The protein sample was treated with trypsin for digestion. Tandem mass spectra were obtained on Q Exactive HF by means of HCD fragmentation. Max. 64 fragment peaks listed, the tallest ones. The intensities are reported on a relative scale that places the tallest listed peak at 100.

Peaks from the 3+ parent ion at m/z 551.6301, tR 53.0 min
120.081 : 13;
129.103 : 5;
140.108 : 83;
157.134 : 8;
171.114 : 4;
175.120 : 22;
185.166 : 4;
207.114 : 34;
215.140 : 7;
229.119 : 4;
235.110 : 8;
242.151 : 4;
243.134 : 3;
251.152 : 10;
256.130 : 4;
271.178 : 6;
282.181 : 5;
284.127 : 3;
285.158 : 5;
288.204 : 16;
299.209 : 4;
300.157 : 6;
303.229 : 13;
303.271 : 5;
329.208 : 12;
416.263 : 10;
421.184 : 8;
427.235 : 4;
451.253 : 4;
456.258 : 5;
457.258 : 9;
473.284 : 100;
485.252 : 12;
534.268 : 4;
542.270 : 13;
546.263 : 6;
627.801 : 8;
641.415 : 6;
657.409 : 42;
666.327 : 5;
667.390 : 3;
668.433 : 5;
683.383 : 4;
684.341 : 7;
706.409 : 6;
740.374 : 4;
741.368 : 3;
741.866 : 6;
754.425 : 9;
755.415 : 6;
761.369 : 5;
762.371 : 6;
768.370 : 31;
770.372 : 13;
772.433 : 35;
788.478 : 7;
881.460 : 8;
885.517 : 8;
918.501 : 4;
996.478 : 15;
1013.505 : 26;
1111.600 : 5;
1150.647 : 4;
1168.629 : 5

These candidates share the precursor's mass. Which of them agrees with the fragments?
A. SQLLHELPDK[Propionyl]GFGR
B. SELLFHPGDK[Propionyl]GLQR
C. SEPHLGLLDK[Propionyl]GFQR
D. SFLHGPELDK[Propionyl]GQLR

SFLHGPELDK[Propionyl]GQLR, listed as D. Matched fragment ions of the b and y series: 2 for A, 8 for B, 1 for C and 16 for D.

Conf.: 90%
Peak labels:
  120.081 imm. F
  175.120 y1
  207.114 a2
  215.140 internal-EL-CO
  229.119 internal-LD
  235.110 b2
  242.151 internal-K[Propionyl]G
  243.134 internal-EL
  251.152 internal-LH
  271.178 y2-NH3
  284.127 internal-GPE
  288.204 y2
  300.157 internal-DK[Propionyl]
  329.208 y5^2
  416.263 y3
  421.184 internal-HGPE
  456.258 y4-NH3
  457.258 a4
  473.284 y4
  485.252 b4
  542.270 b5
  657.409 y5
  740.374 a7
  754.425 y6-H2O
  755.415 y6-NH3
  768.370 b7
  772.433 y6
  881.460 b8
  885.517 y7
  996.478 b9
  1111.600 y9
  1168.629 y10